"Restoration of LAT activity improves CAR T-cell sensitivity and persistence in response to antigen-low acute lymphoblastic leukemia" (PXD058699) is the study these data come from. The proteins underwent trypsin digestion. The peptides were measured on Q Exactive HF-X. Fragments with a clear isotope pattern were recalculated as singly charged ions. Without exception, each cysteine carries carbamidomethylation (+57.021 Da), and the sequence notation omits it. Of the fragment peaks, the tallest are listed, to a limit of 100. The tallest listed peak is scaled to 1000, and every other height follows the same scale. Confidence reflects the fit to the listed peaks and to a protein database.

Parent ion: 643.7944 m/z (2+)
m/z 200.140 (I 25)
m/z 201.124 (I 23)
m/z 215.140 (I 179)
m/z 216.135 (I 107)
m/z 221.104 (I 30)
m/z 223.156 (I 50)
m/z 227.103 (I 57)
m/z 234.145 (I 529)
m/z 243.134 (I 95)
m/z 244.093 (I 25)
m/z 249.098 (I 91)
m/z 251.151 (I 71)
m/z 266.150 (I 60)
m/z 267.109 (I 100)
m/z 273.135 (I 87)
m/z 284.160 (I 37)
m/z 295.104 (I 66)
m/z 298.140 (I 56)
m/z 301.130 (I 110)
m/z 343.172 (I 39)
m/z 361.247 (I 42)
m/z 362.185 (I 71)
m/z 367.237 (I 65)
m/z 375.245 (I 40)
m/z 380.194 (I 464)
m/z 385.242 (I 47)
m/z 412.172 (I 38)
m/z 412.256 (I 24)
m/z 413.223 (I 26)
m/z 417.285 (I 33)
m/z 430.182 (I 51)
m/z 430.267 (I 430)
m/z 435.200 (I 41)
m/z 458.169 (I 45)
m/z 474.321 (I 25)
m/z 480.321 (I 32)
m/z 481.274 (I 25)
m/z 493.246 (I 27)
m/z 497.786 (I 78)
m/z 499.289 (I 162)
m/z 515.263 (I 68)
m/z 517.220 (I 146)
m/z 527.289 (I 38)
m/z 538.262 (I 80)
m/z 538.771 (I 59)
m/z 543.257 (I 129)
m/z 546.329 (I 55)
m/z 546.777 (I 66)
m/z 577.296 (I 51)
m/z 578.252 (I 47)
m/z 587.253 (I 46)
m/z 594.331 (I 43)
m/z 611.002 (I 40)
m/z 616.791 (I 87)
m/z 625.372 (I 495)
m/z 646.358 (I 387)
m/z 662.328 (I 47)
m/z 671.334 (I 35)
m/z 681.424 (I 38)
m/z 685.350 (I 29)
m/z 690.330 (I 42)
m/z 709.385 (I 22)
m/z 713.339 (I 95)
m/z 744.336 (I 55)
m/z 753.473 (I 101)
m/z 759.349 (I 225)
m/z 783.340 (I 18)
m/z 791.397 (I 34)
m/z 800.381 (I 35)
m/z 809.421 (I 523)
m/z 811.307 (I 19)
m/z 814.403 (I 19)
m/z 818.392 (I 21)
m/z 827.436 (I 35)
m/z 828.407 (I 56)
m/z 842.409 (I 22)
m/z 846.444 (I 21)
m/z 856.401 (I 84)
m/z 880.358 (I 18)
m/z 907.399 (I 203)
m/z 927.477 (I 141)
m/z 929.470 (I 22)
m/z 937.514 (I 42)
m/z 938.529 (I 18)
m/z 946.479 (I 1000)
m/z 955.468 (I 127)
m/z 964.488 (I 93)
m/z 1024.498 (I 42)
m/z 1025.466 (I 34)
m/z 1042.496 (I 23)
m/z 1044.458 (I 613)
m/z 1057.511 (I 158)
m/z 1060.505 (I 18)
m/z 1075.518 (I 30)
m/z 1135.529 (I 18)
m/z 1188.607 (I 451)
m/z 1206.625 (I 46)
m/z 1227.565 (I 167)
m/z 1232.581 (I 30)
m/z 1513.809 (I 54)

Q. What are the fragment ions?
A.
234.145 → y2
430.267 → y4
744.336 → y6
907.399 → y7
1044.458 → y8
587.253 → y9++
243.134 → b2
380.194 → b3
543.257 → b4
690.330 → b5
216.135 → y2-H2O
412.256 → y4-H2O
499.289 → y5-H3PO4
646.358 → y6-H3PO4
809.421 → y7-H3PO4
946.479 → y8-H3PO4
1075.518 → y9-H3PO4
538.262 → y9-H3PO4++
578.252 → y9-H2O++
362.185 → b3-H2O
759.349 → b6-H3PO4
856.401 → b7-H3PO4
955.468 → b8-H3PO4
1042.496 → b9-H3PO4
215.140 → a2
515.263 → a4
662.328 → a5
249.098 → EH-H2O internal
266.150 → PVS-H2O internal
267.109 → EH internal
273.135 → HY-CO internal
284.160 → PVS internal
301.130 → HY internal

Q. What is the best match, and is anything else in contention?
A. {"IEHYFS(ph)PVSK": 0.99}